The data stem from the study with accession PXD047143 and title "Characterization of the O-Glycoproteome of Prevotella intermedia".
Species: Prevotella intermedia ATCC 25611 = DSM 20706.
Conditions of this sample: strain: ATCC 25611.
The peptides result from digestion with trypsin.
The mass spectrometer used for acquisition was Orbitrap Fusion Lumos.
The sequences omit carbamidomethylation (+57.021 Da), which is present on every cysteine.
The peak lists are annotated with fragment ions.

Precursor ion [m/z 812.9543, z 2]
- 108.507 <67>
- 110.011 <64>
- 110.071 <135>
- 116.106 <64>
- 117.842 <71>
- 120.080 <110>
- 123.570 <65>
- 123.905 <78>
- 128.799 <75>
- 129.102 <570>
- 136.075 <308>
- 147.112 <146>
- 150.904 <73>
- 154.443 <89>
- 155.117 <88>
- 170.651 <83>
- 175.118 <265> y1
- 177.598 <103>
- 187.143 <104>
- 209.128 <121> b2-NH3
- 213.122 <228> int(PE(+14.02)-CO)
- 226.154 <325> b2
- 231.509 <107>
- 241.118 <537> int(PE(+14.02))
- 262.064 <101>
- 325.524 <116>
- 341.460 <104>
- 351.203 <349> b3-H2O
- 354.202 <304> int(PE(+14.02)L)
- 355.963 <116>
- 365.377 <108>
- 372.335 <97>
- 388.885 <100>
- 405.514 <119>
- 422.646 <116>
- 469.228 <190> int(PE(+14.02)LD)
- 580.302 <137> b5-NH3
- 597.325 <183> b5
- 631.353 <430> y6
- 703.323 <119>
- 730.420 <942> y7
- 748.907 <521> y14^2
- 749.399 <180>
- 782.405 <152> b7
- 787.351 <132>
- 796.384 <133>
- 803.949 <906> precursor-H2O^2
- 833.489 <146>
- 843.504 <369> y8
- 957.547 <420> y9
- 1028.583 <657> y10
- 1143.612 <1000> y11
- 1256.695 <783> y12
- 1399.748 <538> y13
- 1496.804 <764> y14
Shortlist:
- KPE(+14.02)LDANIVGTNIAR	90%
Mods: methylation on E3; Molecular formula: C70H121N21O23; Theoretical neutral mass: 1623.8944 Da; Precursor mass error: -0.2 ppm; Explained intensity: 71%; Backbone bonds with an ion: 10 of 14; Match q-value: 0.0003; Measured neutral mass: 1623.894 Da